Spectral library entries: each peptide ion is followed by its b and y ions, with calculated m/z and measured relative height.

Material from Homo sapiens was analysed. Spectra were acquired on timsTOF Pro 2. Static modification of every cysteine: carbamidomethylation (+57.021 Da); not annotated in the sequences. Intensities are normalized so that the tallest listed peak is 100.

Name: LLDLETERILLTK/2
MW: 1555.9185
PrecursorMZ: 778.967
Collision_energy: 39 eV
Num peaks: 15
248.160 100 y2
342.202 23 b3
361.245 83 y3
474.329 46 y4
584.329 56 b5
743.514 24 y6
970.520 91 b8
973.604 72 y8
1083.604 51 b9
1102.647 17 y9
1196.688 57 b10
1215.731 56 y10
1309.773 80 b11
1330.758 46 y11
1410.820 42 b12

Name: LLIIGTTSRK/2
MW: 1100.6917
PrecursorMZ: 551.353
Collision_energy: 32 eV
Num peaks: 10
227.175 30 b2
340.259 20 b3
453.344 15 b4
491.294 14 y4
592.341 18 y5
649.363 100 y6
762.447 60 y7
875.531 44 y8
955.594 10 b9
988.615 12 y9

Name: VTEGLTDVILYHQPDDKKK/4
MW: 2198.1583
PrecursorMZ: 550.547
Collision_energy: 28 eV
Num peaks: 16
365.708 74 y6^2
403.303 61 y3
498.267 58 y8^2
518.330 35 y4
579.799 82 y9^2
636.341 59 y10^2
692.883 70 y11^2
716.346 60 b7
730.409 37 y6
742.417 100 y12^2
799.930 91 y13^2
815.415 48 b8
841.425 6 b15^2
850.454 48 y14^2
858.468 44 y7
935.507 30 y16^2

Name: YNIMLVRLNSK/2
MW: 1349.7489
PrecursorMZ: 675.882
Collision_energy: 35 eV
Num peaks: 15
278.114 84 b2
391.198 40 b3
461.272 30 y4
522.238 27 b4
617.373 43 y5
635.322 30 b5
716.441 43 y6
829.525 100 y7
890.492 15 b7
960.566 69 y8
1003.576 24 b8
1073.650 55 y9
1117.619 16 b9
1187.693 10 y10
1204.651 17 b10